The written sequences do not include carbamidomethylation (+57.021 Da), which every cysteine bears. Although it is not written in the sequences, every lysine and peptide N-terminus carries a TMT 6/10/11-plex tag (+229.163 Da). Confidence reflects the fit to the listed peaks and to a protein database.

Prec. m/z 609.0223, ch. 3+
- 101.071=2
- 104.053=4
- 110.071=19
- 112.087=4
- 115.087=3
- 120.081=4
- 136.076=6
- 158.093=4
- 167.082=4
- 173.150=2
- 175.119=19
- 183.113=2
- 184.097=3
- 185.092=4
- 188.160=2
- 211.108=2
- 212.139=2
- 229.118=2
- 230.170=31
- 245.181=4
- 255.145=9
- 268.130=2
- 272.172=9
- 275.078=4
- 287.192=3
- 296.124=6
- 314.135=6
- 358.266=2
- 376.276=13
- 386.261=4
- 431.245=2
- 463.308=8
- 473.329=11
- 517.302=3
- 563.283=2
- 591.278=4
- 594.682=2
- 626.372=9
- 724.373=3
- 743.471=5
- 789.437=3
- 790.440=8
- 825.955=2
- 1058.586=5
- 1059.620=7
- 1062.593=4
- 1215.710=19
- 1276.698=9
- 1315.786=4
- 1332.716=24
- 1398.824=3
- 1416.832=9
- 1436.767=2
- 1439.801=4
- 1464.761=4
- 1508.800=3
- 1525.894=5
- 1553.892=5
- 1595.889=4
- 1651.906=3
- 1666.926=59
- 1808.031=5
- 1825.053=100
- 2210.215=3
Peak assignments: {"immonium M": 104.053, "immonium H": 110.071, "immonium R-NH3": 112.087, "y1-NH3+": 158.093, "y1+": 175.119, "cleaved tag": 230.170, "y2-NH3+": 255.145, "y2+": 272.172, "b1+": 287.192, "a2+": 358.266, "b2+": 386.261, "b3+": 517.302, "y6+": 724.373, "b8+": 1315.786, "b9-H2O+": 1398.824, "b9+": 1416.832, "y10+": 1439.801, "a10+": 1525.894, "b10+": 1553.892, "prec+": 1825.053}
Peptide call: GVMINKDVTHPR
How sure: 0.99
Modified residues: only the fixed ones | Chemical formula: C74[13C]8H139N21[15N]2O21S | Error: +0.3 ppm | Intensity explained: 47% | Cleavages seen: 8 of 11 | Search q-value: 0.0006 | Protein: T-complex protein 1 subunit gamma (CCT3, P49368) | Location: 217-228 | Protein's organism: Homo sapiens | Observed mass: 1824.045 Da | Order not shown by the fragments: I4-K6, D7-V8

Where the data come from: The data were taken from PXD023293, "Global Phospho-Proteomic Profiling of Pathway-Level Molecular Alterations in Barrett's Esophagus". organism=Homo sapiens. The sample: material: esophageal biopsy; multiplexed: Barrett's esophagus, paired adjacent normal and non-Barrett's control biopsies. Digestion was done with trypsin. MS used: Q Exactive HF-X. Charge deconvolution was applied to those fragments whose charge was readable.